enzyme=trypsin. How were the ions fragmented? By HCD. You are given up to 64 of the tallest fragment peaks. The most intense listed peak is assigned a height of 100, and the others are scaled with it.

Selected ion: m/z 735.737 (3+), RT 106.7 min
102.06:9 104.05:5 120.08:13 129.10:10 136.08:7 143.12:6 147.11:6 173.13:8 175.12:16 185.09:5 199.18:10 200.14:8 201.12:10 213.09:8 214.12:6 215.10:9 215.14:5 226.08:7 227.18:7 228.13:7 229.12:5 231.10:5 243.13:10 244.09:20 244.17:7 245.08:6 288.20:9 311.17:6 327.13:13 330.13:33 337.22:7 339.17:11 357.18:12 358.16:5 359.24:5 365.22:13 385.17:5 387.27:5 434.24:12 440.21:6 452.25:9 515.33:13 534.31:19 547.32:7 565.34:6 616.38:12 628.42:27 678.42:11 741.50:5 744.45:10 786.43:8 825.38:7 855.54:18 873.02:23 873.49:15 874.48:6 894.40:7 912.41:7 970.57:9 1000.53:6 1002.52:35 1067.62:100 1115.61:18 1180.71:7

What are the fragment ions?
{"175.12": "y1 +R", "288.20": "y2 +L", "387.27": "y3 +V", "515.33": "y4 +Q", "628.42": "y5 +L", "741.50": "y6 +I", "855.54": "y7 +N", "970.57": "y8 +D", "1067.62": "y9 +P", "534.31": "y9²⁺", "1180.71": "y10 +L", "873.02": "y16²⁺", "215.10": "b2 +VD", "330.13": "b3 +D", "825.38": "b8", "912.41": "b9 +S", "894.40": "b9-H2O", "173.13": "internal IS-CO", "185.09": "internal PD-CO", "199.18": "internal LL-CO", "200.14": "internal NI-CO", "201.12": "internal IS", "213.09": "internal PD", "227.18": "internal LL", "228.13": "internal NI", "327.13": "internal PDN", "365.22": "internal PPGI", "440.21": "internal LPDN", "452.25": "internal PPGIS", "565.34": "internal PPGISL", "104.05": "imm M"}

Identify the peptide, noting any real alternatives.
VDDMPPGISLLPDNILQVLR (confidence 99%)